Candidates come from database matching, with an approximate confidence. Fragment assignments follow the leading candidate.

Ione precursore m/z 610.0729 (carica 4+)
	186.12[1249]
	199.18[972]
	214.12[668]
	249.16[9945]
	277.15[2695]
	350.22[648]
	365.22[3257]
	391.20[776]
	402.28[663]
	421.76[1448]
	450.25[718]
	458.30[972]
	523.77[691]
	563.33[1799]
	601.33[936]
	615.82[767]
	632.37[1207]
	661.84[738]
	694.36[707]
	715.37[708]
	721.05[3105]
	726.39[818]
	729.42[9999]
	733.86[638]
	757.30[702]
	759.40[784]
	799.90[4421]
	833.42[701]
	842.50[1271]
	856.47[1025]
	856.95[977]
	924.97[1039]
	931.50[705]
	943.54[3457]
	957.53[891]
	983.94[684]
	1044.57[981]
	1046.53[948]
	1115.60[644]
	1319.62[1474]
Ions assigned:
mz,ion
402.28,y3
632.37,y5
729.42,y6
365.22,y6^2
842.50,y7
421.76,y7^2
957.53,y8
1044.57,y9
1115.60,y10
615.82,y11^2
799.90,y15^2
924.97,y17^2
721.05,y20^3
277.15,b2
391.20,b3
726.39,b6
661.84,b12^2
249.16,a2
186.12,int(NV-CO)
214.12,int(NV)
350.22,int(VHL)
450.25,int(NVVH)
Interpretation: YINVVHLPN[Deamidated]GVDASDLPTEVRK - likely, 80% or other - long shot, 20%
Precursor neutral mass: 2436.262 Da

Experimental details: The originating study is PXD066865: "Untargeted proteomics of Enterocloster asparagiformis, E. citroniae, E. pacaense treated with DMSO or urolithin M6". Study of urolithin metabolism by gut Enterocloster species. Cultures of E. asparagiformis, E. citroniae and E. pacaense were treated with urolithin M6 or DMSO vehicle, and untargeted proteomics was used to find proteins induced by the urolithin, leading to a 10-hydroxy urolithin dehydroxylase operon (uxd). Conditions of this sample: material: cell lysate; treatment: vehicle (DMSO); time: 4 h. Digest: trypsin. Mass spectrometer: Orbitrap Fusion.